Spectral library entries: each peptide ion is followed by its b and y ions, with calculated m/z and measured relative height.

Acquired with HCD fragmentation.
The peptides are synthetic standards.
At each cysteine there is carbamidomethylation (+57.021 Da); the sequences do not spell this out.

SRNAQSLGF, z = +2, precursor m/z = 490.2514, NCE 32
166.086	100	y1+
223.108	77	y2+
244.140	4	b2+
279.143	2	b5++
322.659	4	b6++
336.192	3	y3+
358.183	3	b3+
379.201	2	b7++
429.220	11	b4+
557.279	33	b5+
644.311	75	b6+
757.395	54	b7+
814.417	48	b8+

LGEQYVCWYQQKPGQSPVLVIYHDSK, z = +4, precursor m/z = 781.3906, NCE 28
147.113	16	y1+
171.113	26	b2+
234.145	19	y2+
300.155	22	b3+
381.693	8	y6++
428.214	14	b4+
486.231	15	y4+
487.769	9	y8++
585.830	31	y10++
591.277	13	b5+
629.346	13	y11++
649.294	37	y5+
690.346	29	b6+
696.369	15	y18+++
758.395	22	y19+++
762.378	69	y6+
770.412	44	y14++
811.739	36	y20+++
834.459	24	y15++
861.446	47	y7+
898.489	100	y16++
962.518	19	y17++
974.531	38	y8+
1044.050	27	y18++
1170.652	16	y10+

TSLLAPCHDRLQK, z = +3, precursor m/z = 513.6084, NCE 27
147.113	8	y1+
189.087	30	b2+
302.171	10	b3+
527.267	86	y8++
544.357	2	y4+
562.785	81	y9++
619.327	100	y10++
675.869	97	y11++
719.385	32	y12++
796.442	3	y6+
1053.526	9	y8+

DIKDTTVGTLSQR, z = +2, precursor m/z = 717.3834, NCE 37
175.119	19	y1+
229.118	4	b2+
303.178	5	y2+
357.213	7	b3+
390.210	12	y3+
472.240	19	b4+
503.294	10	y4+
573.288	4	b5+
603.328	24	y11++
604.341	12	y5+
659.870	2	y12++
661.363	87	y6+
674.336	1	b6+
760.431	48	y7+
861.479	49	y8+
962.527	73	y9+
1077.553	100	y10+
1205.648	15	y11+

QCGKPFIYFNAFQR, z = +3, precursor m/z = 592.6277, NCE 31
175.119	13	y1+
289.096	4	b2+
303.178	9	y2+
416.213	3	b7++
450.246	30	y3+
521.283	47	y4+
635.326	90	y5+
651.835	9	y10++
782.394	100	y6+
945.458	72	y7+
1058.542	13	y8+
1302.663	8	y10+

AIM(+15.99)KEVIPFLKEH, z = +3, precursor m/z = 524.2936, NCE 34
156.077	44	y1+
185.128	17	b2+
207.111	1	y3++
263.653	2	y4++
285.119	21	y2+
295.154	3	b5++
332.164	22	b3+
337.187	3	y5++
344.689	4	b6++
385.713	100	y6++
401.231	1	b7++
413.214	30	y3+
449.757	1	b8++
460.259	9	b4+
526.298	37	y4+
556.311	1	y9++
589.301	28	b5+
620.358	2	y10++
673.367	27	y5+
688.370	55	b6+
693.876	2	y11++
770.420	60	y6+
801.454	9	b7+
883.504	2	y7+
982.572	1	y8+
1045.575	1	b9+
1111.615	1	y9+

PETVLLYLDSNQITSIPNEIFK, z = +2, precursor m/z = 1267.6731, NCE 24
227.103	2	b2+
294.181	7	y2+
328.150	4	b3+
407.265	4	y3+
427.219	4	b4+
536.308	3	y4+
540.303	9	b5+
653.387	15	b6+
747.404	100	y6+
816.450	11	b7+
860.488	7	y7+
929.534	6	b8+
947.520	10	y8+
1044.561	7	b9+
1048.567	15	y9+
1131.593	3	b10+
1161.651	6	y10+
1245.636	2	b11+
1289.710	3	y11+
1373.695	4	b12+
1403.753	3	y12+
1486.779	8	b13+
1490.785	5	y13+
1587.826	5	b14+
1605.812	8	y14+
1718.896	5	y15+
1787.943	8	b16+
1881.959	4	y16+

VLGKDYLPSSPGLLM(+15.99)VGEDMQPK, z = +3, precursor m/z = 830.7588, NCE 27
147.113	6	y1+
244.166	51	y2+
372.224	9	y3+
618.292	11	y5+
664.366	20	b13++
715.855	100	y13++
720.909	12	b14++
747.334	11	y6+
789.451	87	b7+
802.887	91	y15++
804.356	79	y7+
851.413	43	y16++
903.424	21	y8+
973.535	9	b9+
1050.459	52	y9+
1060.567	42	b10+
1139.558	14	y21++
1163.543	19	y10+
1214.642	11	b12+

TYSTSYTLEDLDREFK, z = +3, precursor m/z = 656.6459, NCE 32
147.113	28	y1+
265.118	56	b2+
290.166	3	y4++
294.181	21	y2+
352.150	20	b3+
423.224	3	y3+
526.256	9	y8++
540.230	7	b5+
579.325	26	y4+
582.798	12	y9++
633.322	24	y10++
694.352	16	y5+
714.854	26	y11++
758.370	36	y12++
807.436	26	y6+
808.894	22	y13++
852.410	100	y14++
922.463	37	y7+
933.941	6	y15++
1051.505	49	y8+
1164.589	36	y9+
1265.637	41	y10+
1428.701	8	y11+
1515.733	8	y12+

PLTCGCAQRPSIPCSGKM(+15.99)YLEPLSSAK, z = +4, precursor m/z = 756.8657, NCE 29
147.113	48	y1+
211.144	55	b2+
218.150	20	y2+
305.182	19	y3+
312.192	46	b3+
392.214	19	y4+
472.222	27	b4+
522.739	14	b9++
602.351	74	y6+
671.324	43	b12++
673.307	16	b18+++
731.393	33	y7+
765.356	18	b20+++
842.408	37	y15++
844.477	27	y8+
851.747	54	y23+++
905.090	100	y24+++
907.427	24	b24+++
1007.541	38	y9+
1154.576	25	y10+

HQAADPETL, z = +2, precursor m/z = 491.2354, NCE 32
132.102	30	y1+
233.150	53	y2+
266.125	33	b2+
310.643	6	b6++
337.162	9	b3+
408.199	16	b4+
523.226	100	b5+
749.321	48	b7+

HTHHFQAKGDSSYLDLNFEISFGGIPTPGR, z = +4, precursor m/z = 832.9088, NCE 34
175.119	38	y1+
239.114	15	b2+
257.119	2	b4++
264.150	9	y5++
329.193	39	y3+
376.173	5	b3+
430.241	7	y4+
513.232	8	b4+
527.294	100	y5+
575.597	8	b15+++
580.273	5	b10++
660.300	7	b5+
667.305	4	b12++
697.399	16	y7+
748.837	9	b13++
754.421	42	y8+
788.359	10	b6+
805.379	11	b14++
859.396	7	b7+
862.892	23	b15++
901.489	18	y9+
919.434	8	b16++
976.456	11	b17++
988.521	26	y10+
1101.605	8	y11+
1230.648	7	y12+

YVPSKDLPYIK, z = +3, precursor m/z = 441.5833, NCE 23
147.113	2	y1+
260.197	1	y2+
260.660	1	y4++
263.139	11	b2+
423.260	1	y3+
438.763	2	y7++
482.279	2	y8++
520.313	3	y4+
530.805	100	y9++
580.340	2	y10++
633.397	1	y5+
690.346	1	b6+
748.424	2	y6+
803.430	1	b7+
876.519	2	y7+
963.551	2	y8+

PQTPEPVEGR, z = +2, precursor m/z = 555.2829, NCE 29
175.119	1	y1+
226.119	63	b2+
232.140	9	y2+
279.156	1	y5++
327.166	44	b3+
361.183	3	y3+
392.203	7	y7++
442.727	6	y8++
506.757	1	y9++
553.262	1	b5+
557.304	27	y5+
686.347	7	y6+
783.400	100	y7+
878.425	1	b8+
884.447	62	y8+
1012.506	5	y9+